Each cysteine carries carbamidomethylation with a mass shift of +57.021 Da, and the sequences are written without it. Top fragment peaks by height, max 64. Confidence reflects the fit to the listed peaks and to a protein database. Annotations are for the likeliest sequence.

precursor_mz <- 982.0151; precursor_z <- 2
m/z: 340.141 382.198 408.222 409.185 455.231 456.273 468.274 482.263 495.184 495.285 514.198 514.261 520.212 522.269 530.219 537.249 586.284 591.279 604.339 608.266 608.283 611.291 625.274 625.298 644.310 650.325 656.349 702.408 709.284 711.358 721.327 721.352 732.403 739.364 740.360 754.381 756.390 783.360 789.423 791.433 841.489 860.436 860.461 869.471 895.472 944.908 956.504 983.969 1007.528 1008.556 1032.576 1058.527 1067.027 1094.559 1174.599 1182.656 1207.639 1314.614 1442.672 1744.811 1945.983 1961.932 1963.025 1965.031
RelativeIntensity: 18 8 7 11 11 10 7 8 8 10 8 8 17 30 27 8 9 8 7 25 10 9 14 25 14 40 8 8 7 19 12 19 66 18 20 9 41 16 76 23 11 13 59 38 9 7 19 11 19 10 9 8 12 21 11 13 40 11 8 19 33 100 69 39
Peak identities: b5 (530.219) | b6-H2O (625.298) | y6 (732.403) | b7-NH3 (739.364) | b7 (756.390) | y7 (789.423) | y8 (860.461) | b8 (869.471) | b9 (956.504) | y9 (1007.528) | y10 (1094.559) | b11 (1174.599) | y11 (1207.639) | parent (1963.025)
Candidate sequences:
1. GNEQTLLISFAGPPSIYR: fairly confident
Modified residues: none
Chemical formula: C89H139N23O27
Precursor mass error: -2.8 ppm
Matched intensity: 41%
Bonds covered: 7 of 17
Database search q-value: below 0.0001
Organism: Caulobacter vibrioides
Neutral mass: 1962.016 Da
Stretches of unproven order: G1-T5, P13-R18

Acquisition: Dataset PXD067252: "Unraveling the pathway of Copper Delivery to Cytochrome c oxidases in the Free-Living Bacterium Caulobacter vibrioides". Species of origin: Caulobacter vibrioides NA1000. Recorded for this sample: strain: NA1000; material: whole cells. Digestion protease: trypsin. Tandem mass spectra were obtained on timsTOF Pro.